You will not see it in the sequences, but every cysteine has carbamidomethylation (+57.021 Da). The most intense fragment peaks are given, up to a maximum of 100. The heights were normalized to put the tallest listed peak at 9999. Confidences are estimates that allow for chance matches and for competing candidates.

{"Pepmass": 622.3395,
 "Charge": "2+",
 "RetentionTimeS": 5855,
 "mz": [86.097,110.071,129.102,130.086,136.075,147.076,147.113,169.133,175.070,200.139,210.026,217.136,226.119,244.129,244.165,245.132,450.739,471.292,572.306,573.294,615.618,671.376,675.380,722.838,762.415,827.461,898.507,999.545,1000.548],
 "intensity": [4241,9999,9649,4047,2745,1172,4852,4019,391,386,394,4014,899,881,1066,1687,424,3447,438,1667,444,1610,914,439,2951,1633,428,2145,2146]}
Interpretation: LMTAGVVGAAEPK
Estimated confidence: confident, 99%
PTMs: none; Elemental formula: C54H94N14O17S; Explained intensity: 55%; Bond coverage: 7 of 12; Observed mass: 1242.664 Da
Peak identities: 147.113: y(1), 244.165: y(2), 572.306: y(6), 671.376: y(7), 827.461: y(9), 898.507: y(10), 999.545: y(11), 245.132: b(2), 129.102: y(1)-H2O, 130.086: y(1)-NH3, 217.136: a(2), 86.097: immonium L/I, 1000.548: y(11) iso1

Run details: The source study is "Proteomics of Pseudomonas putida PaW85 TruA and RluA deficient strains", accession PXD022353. Organism of origin: Pseudomonas putida KT2440. Sample conditions: strain: PaW85 (KT2440 isogenic); material: whole cells; genotype: rluA deletion; medium: M9 glucose + casamino acids; time: mid-log phase. The enzyme used for digestion was trypsin. Instrument = LTQ Orbitrap XL.